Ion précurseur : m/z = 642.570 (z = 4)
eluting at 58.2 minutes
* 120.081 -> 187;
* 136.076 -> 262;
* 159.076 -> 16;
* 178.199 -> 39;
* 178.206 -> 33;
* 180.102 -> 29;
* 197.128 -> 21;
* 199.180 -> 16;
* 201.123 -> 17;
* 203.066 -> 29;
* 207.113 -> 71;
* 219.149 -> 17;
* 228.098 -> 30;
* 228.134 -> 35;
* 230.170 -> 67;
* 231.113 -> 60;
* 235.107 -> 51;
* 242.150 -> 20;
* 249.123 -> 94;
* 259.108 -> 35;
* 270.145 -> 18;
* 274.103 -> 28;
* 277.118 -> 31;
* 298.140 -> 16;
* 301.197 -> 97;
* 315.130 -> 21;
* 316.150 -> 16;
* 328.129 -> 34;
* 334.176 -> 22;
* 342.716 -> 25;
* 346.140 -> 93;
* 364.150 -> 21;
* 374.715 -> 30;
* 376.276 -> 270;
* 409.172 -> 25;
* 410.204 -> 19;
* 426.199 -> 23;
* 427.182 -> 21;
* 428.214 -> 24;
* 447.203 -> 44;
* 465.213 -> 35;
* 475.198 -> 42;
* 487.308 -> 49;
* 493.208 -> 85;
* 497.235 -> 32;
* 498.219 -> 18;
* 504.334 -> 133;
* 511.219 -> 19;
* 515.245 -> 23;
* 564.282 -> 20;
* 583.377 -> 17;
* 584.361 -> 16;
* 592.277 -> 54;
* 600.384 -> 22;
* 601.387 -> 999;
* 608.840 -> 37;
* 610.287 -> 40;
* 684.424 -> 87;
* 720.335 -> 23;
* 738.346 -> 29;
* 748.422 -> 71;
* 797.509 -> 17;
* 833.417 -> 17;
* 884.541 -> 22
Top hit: EFSFVQLSDAYSTGSSLM(ox)PQK(tmt), 0.90
Modified residues: oxidation on M18 and a TMT 6/10/11-plex tag on K21
Formula: C111[13C]4H176N25[15N]O38S
Share of listed intensity explained: 83%
Backbone bonds with an ion: 9 of 20
Order not fixed by the main ion series: E1-F2, L7-L17
Peak annotations: 120.081 (immonium F); 136.076 (immonium Y); 159.076 (int. TG); 201.123 (int. LS); 203.066 (int. SD); 207.113 (int. FS-CO); 228.134 (int. VQ); 230.170 (whole tag); 235.107 (int. FS); 242.150 (int. QL); 249.123 (a2); 259.108 (b2-H2O); 274.103 (int. SDA); 277.118 (b2); 298.140 (int. LSD-H2O); 301.197 (y3²⁺); 316.150 (int. LSD); 334.176 (int. SFV); 342.716 (y4-CH4SO²⁺); 346.140 (b3-H2O); 364.150 (b3); 374.715 (y4²⁺); 376.276 (y1); 409.172 (int. YSTG); 487.308 (y2-NH3); 493.208 (b4-H2O); 504.334 (y2); 511.219 (b4); 583.377 (y3-H2O); 584.361 (y3-NH3); 592.277 (b5-H2O); 601.387 (y3); 610.287 (b5); 684.424 (y4-CH4SO); 720.335 (b6-H2O); 738.346 (b6); 748.422 (y4); 797.509 (y5-CH4SO); 833.417 (b7-H2O); 884.541 (y6-CH4SO)

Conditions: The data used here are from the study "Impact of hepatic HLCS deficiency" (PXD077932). The sample was obtained from Mus musculus. Sample conditions: run type: fraction series; material: liver; genotype: Hlcs floxed; time: 24 h fasted; tmt mix: eGFP-injected control and iCre-injected Hlcs liver knockout; fraction: 2. The peptides come from proteins digested with trypsin. Instrument: Orbitrap Fusion Lumos, HCD.